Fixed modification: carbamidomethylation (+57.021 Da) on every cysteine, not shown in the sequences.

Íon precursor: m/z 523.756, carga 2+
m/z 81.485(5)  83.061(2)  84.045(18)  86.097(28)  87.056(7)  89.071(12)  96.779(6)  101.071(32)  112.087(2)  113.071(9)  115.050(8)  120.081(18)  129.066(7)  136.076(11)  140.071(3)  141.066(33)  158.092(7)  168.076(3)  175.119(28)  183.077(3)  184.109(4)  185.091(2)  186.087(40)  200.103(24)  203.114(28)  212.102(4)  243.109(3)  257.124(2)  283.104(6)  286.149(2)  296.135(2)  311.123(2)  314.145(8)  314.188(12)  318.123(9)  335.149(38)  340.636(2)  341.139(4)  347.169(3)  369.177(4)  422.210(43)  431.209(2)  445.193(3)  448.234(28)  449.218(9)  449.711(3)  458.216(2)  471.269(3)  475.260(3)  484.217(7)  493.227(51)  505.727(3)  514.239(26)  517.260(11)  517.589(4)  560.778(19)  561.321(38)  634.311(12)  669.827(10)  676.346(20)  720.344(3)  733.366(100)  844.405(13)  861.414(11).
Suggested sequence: GGAQGDLLCR
Confidence: firm, 99%
Modifications: only the fixed ones
Monoisotopic mass: 1045.4975 Da
Cleavages seen: 8 of 9
Neutral mass: 1045.497 Da
Order not fixed by the main ion series: none
Peak assignments: 84.05 (immonium Q-NH3), 86.10 (immonium L/I), 87.06 (a2+), 101.07 (immonium Q), 112.09 (immonium R-NH3), 115.05 (b2+), 129.07 (GA internal), 158.09 (a3+), 168.08 (b3-H2O+), 175.12 (y1+), 186.09 (b3+), 200.10 (AQ internal), 257.12 (GAQ internal), 286.15 (a4+), 296.14 (b4-H2O+), 314.15 (b4+), 318.12 (y2-NH3+), 335.15 (y2+), 422.21 (y7-H2O++), 448.23 (y3+), 458.22 (y8-NH3++), 561.32 (y4+), 676.35 (y5+), 733.37 (y6+), 844.41 (y7-NH3+)

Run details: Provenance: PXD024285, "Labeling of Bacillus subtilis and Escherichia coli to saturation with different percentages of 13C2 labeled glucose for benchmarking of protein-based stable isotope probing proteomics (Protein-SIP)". Organisms in this study: Escherichia coli and Bacillus subtilis subsp. subtilis 6051-HGW. Conditions of this sample: strain: K12; material: cells; medium: M9 minimal medium with glucose; treatment: glucose-2-13C labeling; dose: 0% 13C2 glucose (natural abundance). The proteins had been digested by trypsin. Acquired on Q Exactive Plus with HCD.